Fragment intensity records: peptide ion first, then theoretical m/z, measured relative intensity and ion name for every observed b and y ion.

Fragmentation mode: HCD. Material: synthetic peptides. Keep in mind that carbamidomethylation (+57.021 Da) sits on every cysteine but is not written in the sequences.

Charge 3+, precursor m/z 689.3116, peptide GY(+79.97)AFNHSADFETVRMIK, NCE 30
147.11 64.99 <y1>
301.06 81.98 <b2>
372.10 74.02 <b3>
374.23 26.00 <y6^2>
512.29 62.01 <y8^2>
522.18 34.01 <b9^2>
646.41 37.01 <y5>
717.36 62.01 <y12^2>
747.45 100.00 <y6>
774.39 66.02 <y13^2>
838.35 39.99 <b14^2>
847.92 46.00 <y14^2>
876.50 60.99 <y7>
883.44 83.01 <y15^2>
903.87 47.00 <b15^2>
1043.36 89.01 <b9>

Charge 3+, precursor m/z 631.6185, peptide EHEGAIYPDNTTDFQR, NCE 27
175.12 6.00 <y1>
267.11 11.00 <b2>
303.18 4.00 <y2>
319.15 1.00 <b6^2>
333.66 2.00 <y5^2>
384.19 2.00 <y6^2>
396.15 8.00 <b3>
400.68 2.00 <b7^2>
441.21 1.00 <y7^2>
450.25 17.00 <y3>
453.17 2.00 <b4>
524.21 27.00 <b5>
547.25 100.00 <y9^2>
565.27 22.00 <y4>
614.27 7.00 <b11^2>
628.78 18.01 <y10^2>
637.29 85.01 <b6>
666.32 42.99 <y5>
749.35 1.00 <y13^2>
767.37 18.99 <y6>
800.36 75.00 <b7>
881.41 25.00 <y7>
882.40 6.00 <y15^2>
996.44 18.99 <y8>
1012.44 5.00 <b9>
1093.49 30.00 <y9>
1126.48 3.00 <b10>

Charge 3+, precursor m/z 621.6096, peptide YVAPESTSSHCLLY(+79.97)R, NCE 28
175.12 3.00 <y1>
263.14 56.01 <b2>
334.18 12.00 <b3>
418.15 4.00 <y2>
471.21 2.00 <y6^2>
514.72 2.00 <y7^2>
531.23 6.00 <y3>
558.24 3.00 <y8^2>
608.76 6.00 <y9^2>
644.32 5.00 <y4>
652.28 25.00 <y10^2>
716.80 15.00 <y11^2>
765.33 100.00 <y12^2>
800.84 95.02 <y13^2>
804.35 9.00 <y5>
850.38 6.00 <y14^2>
941.41 7.00 <y6>
1028.44 6.00 <y7>
1115.47 6.00 <y8>
1216.52 4.00 <y9>
1303.55 4.00 <y10>

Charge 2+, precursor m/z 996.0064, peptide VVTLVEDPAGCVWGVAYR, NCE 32
175.12 6.00 <y1>
199.14 12.00 <b2>
300.19 22.00 <b3>
338.18 4.00 <y2>
409.22 15.00 <y3>
413.28 23.00 <b4>
508.29 2.00 <y4>
512.34 5.00 <b5>
565.31 10.00 <y5>
618.30 6.00 <y11^2>
751.39 11.00 <y6>
756.41 3.00 <b7>
850.46 5.00 <y7>
1010.49 4.00 <y8>
1067.51 12.00 <y9>
1138.55 6.00 <y10>
1235.60 100.00 <y11>
1350.63 23.00 <y12>
1479.67 31.01 <y13>
1578.74 12.00 <y14>

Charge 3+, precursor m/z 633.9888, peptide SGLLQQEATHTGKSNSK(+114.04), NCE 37
145.06 13.00 <b2>
258.14 100.00 <b3>
261.16 39.99 <y1>
348.19 37.01 <y2>
371.23 8.00 <b4>
462.23 8.00 <y3>
486.75 8.00 <y8^2>
537.27 5.00 <y9^2>
549.26 14.00 <y4>
572.79 4.00 <y10^2>
637.31 5.00 <y11^2>
677.36 14.00 <y5>
701.34 9.00 <y12^2>
734.38 35.01 <y6>
765.37 10.00 <y13^2>
821.91 16.00 <y14^2>
835.43 41.99 <y7>
972.49 35.01 <y8>
1073.53 18.99 <y9>
1144.57 14.00 <y10>
1273.61 11.00 <y11>
1401.67 5.00 <y12>

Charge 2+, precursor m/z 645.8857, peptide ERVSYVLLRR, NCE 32
175.12 100.00 <y1>
286.15 9.75 <b2>
331.22 1.22 <y2>
503.31 6.10 <y8^2>
558.83 18.30 <b9^2>
581.36 21.95 <y9^2>
734.38 2.44 <b6>
847.47 3.66 <b7>
906.55 2.44 <y7>
960.55 3.66 <b8>
1005.62 4.88 <y8>
1116.65 31.71 <b9>

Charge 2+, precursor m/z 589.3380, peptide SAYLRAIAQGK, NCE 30
147.11 20.69 <y1>
159.08 17.24 <b2>
204.13 68.95 <y2>
322.14 10.35 <b3>
332.19 13.79 <y3>
403.23 95.41 <y4>
423.75 5.75 <b8^2>
510.30 22.99 <y9^2>
545.82 5.75 <y10^2>
587.35 9.20 <y6>
591.32 10.35 <b5>
662.36 6.90 <b6>
775.45 40.23 <b7>
846.48 100.00 <b8>
856.54 8.04 <y8>
974.54 57.47 <b9>
1019.60 12.65 <y9>
1031.56 22.99 <b10>

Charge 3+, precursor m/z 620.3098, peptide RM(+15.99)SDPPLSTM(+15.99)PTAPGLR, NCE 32
175.12 3.00 <y1>
253.61 2.00 <b4^2>
302.13 15.00 <b5^2>
350.66 23.00 <b6^2>
356.21 13.00 <y7^2>
407.20 9.00 <b7^2>
429.73 4.00 <y8^2>
442.28 12.00 <y4>
450.72 2.00 <b8^2>
501.24 1.00 <b9^2>
506.20 33.01 <b4>
513.31 7.00 <y5>
603.26 26.00 <b5>
614.36 8.00 <y6>
677.36 1.00 <y13^2>
711.41 100.00 <y7>
813.39 15.00 <b7>
858.45 6.00 <y8>
900.42 6.00 <b8>
959.50 2.00 <y9>
1001.47 3.00 <b9>
1046.53 3.00 <y10>
1148.51 2.00 <b10>